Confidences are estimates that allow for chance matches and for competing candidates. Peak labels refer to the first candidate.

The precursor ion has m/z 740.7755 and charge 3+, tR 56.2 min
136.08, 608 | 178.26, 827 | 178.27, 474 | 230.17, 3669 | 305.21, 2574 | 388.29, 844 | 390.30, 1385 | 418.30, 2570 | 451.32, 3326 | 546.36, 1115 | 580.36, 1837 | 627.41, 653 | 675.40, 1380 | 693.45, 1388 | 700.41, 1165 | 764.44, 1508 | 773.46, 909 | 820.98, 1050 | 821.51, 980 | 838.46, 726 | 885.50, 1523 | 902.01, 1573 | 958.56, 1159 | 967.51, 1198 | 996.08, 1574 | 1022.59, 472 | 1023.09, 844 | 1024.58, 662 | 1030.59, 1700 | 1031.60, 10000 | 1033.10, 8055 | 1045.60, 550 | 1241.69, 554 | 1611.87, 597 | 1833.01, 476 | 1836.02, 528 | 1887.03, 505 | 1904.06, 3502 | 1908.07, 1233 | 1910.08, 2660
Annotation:
451.32 y1 +K(tmtpro)
580.36 y2 +E
693.45 y3 +L
821.51 y4 +Q
627.41 y5 2+ +K(tmtpro)
773.46 y7 2+ +YE
902.01 y9 2+ +QE
418.30 b1 +(tmtpro)-I
546.36 b2 +Q
675.40 b3 +E
838.46 b4 +Y
967.51 b5 +E
700.41 b6 2+ +K(tmtpro)
764.44 b7 2+ +Q
820.98 b8 2+ +L
885.50 b9 2+ +E
390.30 a1
136.08 immonium Y
305.21 whole tag
Candidates, best first:
1) (tmtpro)-IQEYEK(tmtpro)QLEK(tmtpro) (very strong, 99%)
Modifications: a TMTpro tag on the N-terminus, a TMTpro tag on K6 and a TMTpro tag on K10 | Monoisotopic mass: 2219.2983 Da | Bond coverage: 9 of 9 | Precursor neutral mass: 2219.305 Da

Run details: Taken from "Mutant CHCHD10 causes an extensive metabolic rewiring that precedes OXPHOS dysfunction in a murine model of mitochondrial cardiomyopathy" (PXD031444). The sample was prepared from Mus musculus. Recorded for this sample: material: heart. The digesting enzyme was trypsin. Instrument = Orbitrap Fusion Lumos; fragmentation = HCD.